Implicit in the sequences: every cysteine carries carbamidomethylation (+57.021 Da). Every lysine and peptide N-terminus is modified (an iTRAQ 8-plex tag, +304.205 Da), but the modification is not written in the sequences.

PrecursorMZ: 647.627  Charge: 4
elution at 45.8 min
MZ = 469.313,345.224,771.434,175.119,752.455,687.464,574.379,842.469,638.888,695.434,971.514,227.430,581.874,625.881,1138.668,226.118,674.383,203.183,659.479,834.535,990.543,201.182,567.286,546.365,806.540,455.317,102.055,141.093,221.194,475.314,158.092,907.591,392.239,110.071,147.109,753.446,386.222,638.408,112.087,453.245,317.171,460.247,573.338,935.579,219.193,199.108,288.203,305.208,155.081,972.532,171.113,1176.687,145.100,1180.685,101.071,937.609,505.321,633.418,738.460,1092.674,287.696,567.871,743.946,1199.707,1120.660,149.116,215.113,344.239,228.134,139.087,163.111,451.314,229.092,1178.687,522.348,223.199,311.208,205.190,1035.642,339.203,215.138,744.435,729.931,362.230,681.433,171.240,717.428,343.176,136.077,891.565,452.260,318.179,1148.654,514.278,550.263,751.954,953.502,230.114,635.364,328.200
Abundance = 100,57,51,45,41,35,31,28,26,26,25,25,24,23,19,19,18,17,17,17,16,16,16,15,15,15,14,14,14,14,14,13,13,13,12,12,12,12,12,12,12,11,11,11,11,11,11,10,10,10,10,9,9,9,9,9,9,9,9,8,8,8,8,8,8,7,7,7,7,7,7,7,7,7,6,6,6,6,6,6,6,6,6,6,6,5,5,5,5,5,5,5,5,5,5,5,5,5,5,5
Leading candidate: SLKPGALNNLEAPTIDGLR - high
Modified residues: only the fixed ones | Formula: C100[13C]14H195N31[15N]2O34 | Calculated monoisotopic mass: 2586.4955 Da | Bond coverage: 17 of 18 | Observed mass: 2586.479 Da
Annotation: 102.055 is E immonium, 112.087 is R-NH3 immonium, 158.092 is y1-NH3, 175.119 is y1, 226.118 is int PGA, 288.203 is y2, 328.200 is y3-NH3, 339.203 is int PGAL, 345.224 is y3, 386.222 is y7++, 392.239 is b1, 453.245 is int PGALN, 460.247 is y4, 469.313 is b3++, 505.321 is b2, 546.365 is b5++, 567.286 is int PGALNN, 573.338 is y5, 581.874 is b6++, 638.408 is b7++, 674.383 is y6, 695.434 is b8++, 743.946 is b9-NH3++, 752.455 is b9++, 771.434 is y7, 842.469 is y8, 953.502 is y9-H2O, 971.514 is y9

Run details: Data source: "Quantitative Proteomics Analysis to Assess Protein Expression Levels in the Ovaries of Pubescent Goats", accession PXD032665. Sample source (organism): Capra hircus. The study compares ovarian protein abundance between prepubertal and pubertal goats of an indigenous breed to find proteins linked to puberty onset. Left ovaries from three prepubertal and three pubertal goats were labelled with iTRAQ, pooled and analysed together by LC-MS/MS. The digest was prepared with trypsin. Mass spectrometer used: Q Exactive HF.